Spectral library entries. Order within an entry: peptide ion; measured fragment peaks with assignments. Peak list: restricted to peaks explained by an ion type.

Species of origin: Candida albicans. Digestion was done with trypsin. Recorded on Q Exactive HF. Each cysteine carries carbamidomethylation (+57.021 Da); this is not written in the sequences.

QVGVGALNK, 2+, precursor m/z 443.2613
129.102	73	y1-H2O
130.086	10	y1-NH3
147.113	18	y1
157.097	7	int(VG)
200.139	41	a2
210.124	12	b2-H2O
211.108	12	b2-NH3
214.118	4	int(GVG)
228.134	18	b2
242.150	4	int(GAL)
243.145	4	y2-H2O
244.129	11	y2-NH3
261.155	34	y2
267.145	5	b3-H2O
268.129	4	b3-NH3
285.155	11	b3
299.171	7	int(ALN)
366.212	5	b4-H2O
367.199	6	b4-NH3
374.239	18	y3
424.218	7	b5-NH3
434.256	73	precursor-H2O(2+)
445.276	9	y4
494.272	26	b6-H2O
502.298	100	y5
601.367	6	y6
607.355	13	b7-H2O
641.362	5	y7-NH3
658.387	85	y7
721.401	8	b8-H2O
722.385	8	b8-NH3
757.458	6	y8
Confidence: 99%

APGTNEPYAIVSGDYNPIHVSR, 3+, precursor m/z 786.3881
136.075	34	imm(Y)
169.097	10	b2
175.119	11	y1
249.643	11	y4(2+)
262.150	17	y2
354.710	26	y6(2+)
361.218	23	y3
498.278	37	y4
499.215	13	int(PGTNE)
570.251	21	b6
611.361	10	y5
622.804	25	y11(2+)
672.337	22	y12(2+)
708.413	100	y6
822.457	32	y7
830.366	25	b8
894.456	31	y16(2+)
901.401	57	b9
985.523	21	y8
1014.484	59	b10
1100.547	14	y9
1157.565	33	y10
1244.598	86	y11
1343.663	34	y12
1372.642	14	b14
Confidence: 99%

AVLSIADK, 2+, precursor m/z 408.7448
129.102	9	y1-H2O
130.086	3	y1-NH3
143.118	71	a2
147.113	8	y1
157.133	1	int(IA-CO)
171.112	32	b2
173.128	11	int(LS-CO)
183.112	2	int(LS-H2O)
185.128	1	int(IA)
201.123	11	int(LS)
244.129	3	y2-H2O
245.112	1	y2-NH3
254.149	1	int(SIA-H2O)
262.139	18	y2
272.159	2	int(SIA)
284.196	2	b3
296.196	8	int(LSI-H2O)
300.155	3	int(IAD)
314.206	4	int(LSI)
315.165	1	y3-H2O
323.692	2	y6(2+)
333.176	24	y3
353.218	1	b4-H2O
364.220	1	y7-H2O(2+)
371.228	1	b4
385.243	2	int(LSIA)
387.186	4	int(SIAD)
446.260	15	y4
515.280	1	y5-H2O
533.292	42	y5
628.366	6	y6-H2O
646.375	100	y6
745.442	4	y7
Confidence: 99%

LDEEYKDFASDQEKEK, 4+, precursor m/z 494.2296
120.081	46	imm(F)
129.102	100	y1-H2O
130.086	27	y1-NH3
136.076	43	imm(Y)
147.113	42	y1
201.123	35	a2
229.118	46	b2
374.119	13	int(DEE)
387.218	17	y3-NH3
388.692	13	y6(2+)
404.250	18	y3
432.208	27	y7(2+)
467.725	19	y8(2+)
496.572	13	y12(3+)
533.290	23	y4
620.941	67	y15(3+)
644.322	16	y5-NH3
661.349	20	y5
662.821	29	y11(2+)
744.354	26	y12(2+)
808.873	16	y13(2+)
863.412	54	y7
Confidence: 99%